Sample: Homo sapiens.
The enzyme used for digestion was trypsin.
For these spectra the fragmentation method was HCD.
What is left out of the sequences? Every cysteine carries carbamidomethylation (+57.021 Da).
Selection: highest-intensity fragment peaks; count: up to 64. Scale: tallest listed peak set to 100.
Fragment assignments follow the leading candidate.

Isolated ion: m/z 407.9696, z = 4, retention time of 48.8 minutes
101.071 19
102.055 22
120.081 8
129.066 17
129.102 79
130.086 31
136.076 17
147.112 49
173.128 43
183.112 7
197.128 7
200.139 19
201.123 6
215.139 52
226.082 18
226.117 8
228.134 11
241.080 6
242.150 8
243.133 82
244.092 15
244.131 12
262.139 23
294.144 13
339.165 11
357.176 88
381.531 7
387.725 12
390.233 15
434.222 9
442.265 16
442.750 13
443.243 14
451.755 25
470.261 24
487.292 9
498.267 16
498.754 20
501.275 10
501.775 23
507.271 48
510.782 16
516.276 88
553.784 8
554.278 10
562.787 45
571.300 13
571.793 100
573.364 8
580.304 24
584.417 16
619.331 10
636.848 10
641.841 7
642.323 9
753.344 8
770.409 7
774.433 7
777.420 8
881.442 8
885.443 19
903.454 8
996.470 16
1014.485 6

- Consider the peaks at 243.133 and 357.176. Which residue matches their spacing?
  That is a gap of 114.043, so it matches asparagine (N) (residue mass 114.043).

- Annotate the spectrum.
  147.112 y1 +K, 262.139 y2 +D, 390.233 y3 +K, 387.725 y6^2+ +LRD, 451.755 y7^2+ +Q, 516.276 y8^2+ +E, 580.304 y9^2+ +Q, 636.848 y10^2+ +L, 243.133 b2 +IE, 357.176 b3 +N, 470.261 b4 +L, 129.102 y1-H2O, 130.086 y1-NH3, 244.131 y2-H2O, 442.750 y7-H2O^2+, 443.243 y7-NH3^2+, 507.271 y8-H2O^2+, 571.300 y9-H2O^2+, 571.793 y9-NH3^2+, 339.165 b3-H2O, 215.139 a2, 442.265 a4, 200.139 internal-NL-CO, 226.082 internal-EN-H2O, 228.134 internal-NL, 242.150 internal-LQ, 244.092 internal-EN, 101.071 Imm-Q, 102.055 Imm-E

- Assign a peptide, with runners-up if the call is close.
  IENLQEQLRDKDK
ID confidence: 99%